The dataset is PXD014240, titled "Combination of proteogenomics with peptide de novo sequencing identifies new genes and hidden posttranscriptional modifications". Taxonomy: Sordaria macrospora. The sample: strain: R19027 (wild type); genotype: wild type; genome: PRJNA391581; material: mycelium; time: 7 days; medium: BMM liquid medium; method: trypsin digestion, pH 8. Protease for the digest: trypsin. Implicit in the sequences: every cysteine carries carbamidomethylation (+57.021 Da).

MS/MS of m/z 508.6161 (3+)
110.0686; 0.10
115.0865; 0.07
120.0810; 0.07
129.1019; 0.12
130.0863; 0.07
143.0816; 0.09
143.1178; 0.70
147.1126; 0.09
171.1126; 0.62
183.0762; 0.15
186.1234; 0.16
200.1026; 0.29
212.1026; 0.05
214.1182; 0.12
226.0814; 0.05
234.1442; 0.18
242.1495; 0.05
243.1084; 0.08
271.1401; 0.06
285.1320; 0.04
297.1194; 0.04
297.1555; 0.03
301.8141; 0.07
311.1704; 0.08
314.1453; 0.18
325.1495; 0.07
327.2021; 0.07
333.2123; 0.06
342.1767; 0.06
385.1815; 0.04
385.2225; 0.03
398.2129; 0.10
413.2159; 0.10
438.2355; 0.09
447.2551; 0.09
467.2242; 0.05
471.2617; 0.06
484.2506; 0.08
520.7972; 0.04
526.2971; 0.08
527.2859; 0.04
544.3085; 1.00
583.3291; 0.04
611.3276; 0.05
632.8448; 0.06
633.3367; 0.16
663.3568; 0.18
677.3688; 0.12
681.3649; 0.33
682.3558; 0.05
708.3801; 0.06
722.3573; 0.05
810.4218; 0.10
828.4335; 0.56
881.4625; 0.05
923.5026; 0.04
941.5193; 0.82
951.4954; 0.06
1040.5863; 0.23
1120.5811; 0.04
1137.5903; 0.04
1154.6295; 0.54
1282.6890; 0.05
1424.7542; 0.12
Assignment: VAAQNVLFHPNVSK, probability 99%
Molecular formula: C69H110N20O19
Error: +0.6 ppm
Matched intensity: 88%
Backbone bonds with an ion: 13 of 13
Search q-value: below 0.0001
Protein: Nucleoporin (SMACR_06686, A0A8S8ZEC8)
Protein's organism: Sordaria macrospora
Precursor neutral mass: 1522.826 Da
Order not shown by the fragments: none
Fragment matches:
544.3085	y5
941.5193	y8
143.1178	a2
171.1126	b2
828.4335	y7
1154.6295	y10
681.3649	y6
200.1026	int. AQ
1040.5863	y9
314.1453	int. AQN
663.3568	y6-H2O
234.1442	y2
633.3367	y11-NH3 2+
186.1234	int. NV-CO
677.3688	y12 2+
214.1182	int. NV
129.1019	y1-H2O
1424.7542	y13
810.4218	y7-H2O
413.2159	int. AQNV
147.1126	y1
143.0816	int. AA
447.2551	y4
243.1084	int. QN
484.2506	b5
526.2971	y5-H2O
311.1704	int. PNV
115.0865	int. AA-CO
130.0863	y1-NH3
120.0810	imm. F
327.2021	int. NVL
632.8448	y11-H2O 2+
333.2123	y3
342.1767	int. QNV
471.2617	y8 2+
271.1401	int. AAQ
212.1026	int. PN
242.1495	b3
467.2242	b5-NH3
1282.6890	y11
385.1815	int. AAQN
285.1320	int. FH
923.5026	y8-H2O
527.2859	y5-NH3
520.7972	y9 2+